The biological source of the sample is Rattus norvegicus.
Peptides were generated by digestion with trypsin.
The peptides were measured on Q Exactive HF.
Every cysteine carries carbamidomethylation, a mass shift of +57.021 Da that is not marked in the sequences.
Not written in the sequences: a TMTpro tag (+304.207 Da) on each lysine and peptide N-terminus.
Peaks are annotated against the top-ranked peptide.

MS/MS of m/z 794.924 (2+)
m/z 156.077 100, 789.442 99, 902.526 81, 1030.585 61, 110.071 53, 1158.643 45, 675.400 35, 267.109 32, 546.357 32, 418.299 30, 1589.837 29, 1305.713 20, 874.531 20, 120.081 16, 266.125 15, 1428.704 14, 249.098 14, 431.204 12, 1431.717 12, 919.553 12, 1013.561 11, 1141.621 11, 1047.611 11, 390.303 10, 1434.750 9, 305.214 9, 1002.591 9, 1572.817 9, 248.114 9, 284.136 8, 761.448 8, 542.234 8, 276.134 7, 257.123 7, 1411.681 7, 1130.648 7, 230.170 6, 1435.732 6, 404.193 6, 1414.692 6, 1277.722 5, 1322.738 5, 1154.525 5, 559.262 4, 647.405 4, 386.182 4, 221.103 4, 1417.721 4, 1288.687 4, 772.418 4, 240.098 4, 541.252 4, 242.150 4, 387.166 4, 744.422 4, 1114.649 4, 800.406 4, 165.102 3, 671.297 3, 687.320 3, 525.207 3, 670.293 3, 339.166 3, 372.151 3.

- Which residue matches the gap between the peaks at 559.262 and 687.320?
  The separation is 128.058, consistent with glutamine (Q) at residue mass 128.059.

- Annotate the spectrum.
  156.077 is y1 +H; 284.136 is y2 +Q; 431.204 is y3 +F; 559.262 is y4 +Q; 687.320 is y5 +Q; 800.406 is y6 +L; 418.299 is b1 +L; 546.357 is b2 +Q; 675.400 is b3 +E; 789.442 is b4 +N; 902.526 is b5 +L; 1030.585 is b6 +Q; 1158.643 is b7 +Q; 1305.713 is b8 +F; 266.125 is y2-18; 267.109 is y2-17; 541.252 is y4-18; 542.234 is y4-17; 670.293 is y5-17; 1154.525 is y9-17; 772.418 is b4-17; 1013.561 is b6-17; 1141.621 is b7-17; 1288.687 is b8-17; 390.303 is a1; 647.405 is a3; 761.448 is a4; 874.531 is a5; 1002.591 is a6; 1130.648 is a7; 1277.722 is a8; 242.150 is int. LQ; 257.123 is int. QQ; 276.134 is int. QF; 372.151 is int. QEN; 404.193 is int. QQF; 110.071 is H immonium; 120.081 is F immonium; 305.214 is tag ion

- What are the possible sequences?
  LQENLQQFQH (prob. 99%)

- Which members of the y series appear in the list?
  y1, y2, y3, y4, y5 and y6.

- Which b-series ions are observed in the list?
  b1, b2, b3, b4, b5, b6, b7 and b8.